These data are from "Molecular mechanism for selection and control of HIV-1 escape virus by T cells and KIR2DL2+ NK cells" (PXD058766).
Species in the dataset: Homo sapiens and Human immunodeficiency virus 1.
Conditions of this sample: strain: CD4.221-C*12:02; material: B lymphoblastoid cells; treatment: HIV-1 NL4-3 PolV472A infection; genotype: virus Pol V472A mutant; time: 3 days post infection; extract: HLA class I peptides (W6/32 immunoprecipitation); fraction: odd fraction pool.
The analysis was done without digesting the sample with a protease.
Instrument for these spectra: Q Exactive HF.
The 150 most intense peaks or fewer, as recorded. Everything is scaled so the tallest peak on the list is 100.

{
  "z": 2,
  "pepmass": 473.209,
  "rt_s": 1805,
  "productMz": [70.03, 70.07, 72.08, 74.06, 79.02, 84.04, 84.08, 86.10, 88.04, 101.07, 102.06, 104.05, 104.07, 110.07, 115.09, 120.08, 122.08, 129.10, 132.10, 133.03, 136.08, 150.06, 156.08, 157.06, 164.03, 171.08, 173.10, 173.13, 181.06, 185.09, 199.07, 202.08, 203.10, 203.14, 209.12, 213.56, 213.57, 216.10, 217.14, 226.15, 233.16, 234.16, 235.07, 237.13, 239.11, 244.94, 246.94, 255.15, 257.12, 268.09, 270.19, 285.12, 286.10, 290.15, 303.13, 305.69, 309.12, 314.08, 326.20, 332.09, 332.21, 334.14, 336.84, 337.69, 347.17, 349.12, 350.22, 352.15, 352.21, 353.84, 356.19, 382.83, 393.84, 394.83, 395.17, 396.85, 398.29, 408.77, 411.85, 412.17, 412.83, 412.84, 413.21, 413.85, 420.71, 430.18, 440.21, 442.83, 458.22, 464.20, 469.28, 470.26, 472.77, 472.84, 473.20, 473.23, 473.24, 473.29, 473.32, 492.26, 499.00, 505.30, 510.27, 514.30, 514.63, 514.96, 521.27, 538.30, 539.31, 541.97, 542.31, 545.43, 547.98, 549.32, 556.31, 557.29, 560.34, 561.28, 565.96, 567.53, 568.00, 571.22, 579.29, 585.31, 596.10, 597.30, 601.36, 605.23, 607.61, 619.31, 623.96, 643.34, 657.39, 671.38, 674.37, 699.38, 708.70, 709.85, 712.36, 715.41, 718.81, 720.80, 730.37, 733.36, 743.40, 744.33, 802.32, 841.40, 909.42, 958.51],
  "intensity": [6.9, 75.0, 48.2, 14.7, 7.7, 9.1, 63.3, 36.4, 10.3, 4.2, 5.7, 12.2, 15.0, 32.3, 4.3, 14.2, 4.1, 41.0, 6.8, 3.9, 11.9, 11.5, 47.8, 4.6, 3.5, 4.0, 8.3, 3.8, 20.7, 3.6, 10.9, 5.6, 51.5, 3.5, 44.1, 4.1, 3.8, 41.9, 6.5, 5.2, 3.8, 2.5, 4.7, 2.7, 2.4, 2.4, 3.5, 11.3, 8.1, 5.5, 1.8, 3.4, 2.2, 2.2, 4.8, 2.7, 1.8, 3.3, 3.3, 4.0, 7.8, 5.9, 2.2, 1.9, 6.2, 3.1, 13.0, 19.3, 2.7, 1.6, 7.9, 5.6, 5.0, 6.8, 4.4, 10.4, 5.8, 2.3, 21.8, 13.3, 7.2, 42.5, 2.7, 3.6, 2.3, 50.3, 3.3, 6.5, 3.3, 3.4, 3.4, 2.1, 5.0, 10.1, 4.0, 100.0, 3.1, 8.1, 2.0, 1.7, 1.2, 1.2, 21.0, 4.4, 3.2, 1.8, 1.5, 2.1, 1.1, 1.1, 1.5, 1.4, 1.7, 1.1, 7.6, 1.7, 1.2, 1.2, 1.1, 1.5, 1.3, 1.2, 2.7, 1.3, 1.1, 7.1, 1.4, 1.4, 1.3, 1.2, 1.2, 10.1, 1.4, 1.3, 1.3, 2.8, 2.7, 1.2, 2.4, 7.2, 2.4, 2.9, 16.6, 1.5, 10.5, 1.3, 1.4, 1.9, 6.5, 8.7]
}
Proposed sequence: NSM[Oxidation]SPGVTH
Assignment confidence: secure, 99%
Chemical formula: C37H60N12O15S | Calculated mass: 944.4022 Da | Protein: Myocyte-specific enhancer factor 2C (MEF2C, Q06413) | Observed mass: 944.403 Da | Residues the ladder does not order: N1-S2
Fragment matches: 70.07 = imm(P), 72.08 = imm(V), 74.06 = imm(T), 104.05 = imm(M), 110.07 = imm(H), 156.08 = y1, 202.08 = b2, 239.11 = y2-H2O, 257.12 = y2, 285.12 = b3-CH4SO, 290.15 = y6-H2O++, 332.09 = b3-NH3, 349.12 = b3, 356.19 = y3, 413.21 = y4, 464.20 = precursor-H2O++, 492.26 = y5-H2O, 510.27 = y5, 579.29 = y6-H2O, 597.30 = y6, 744.33 = y7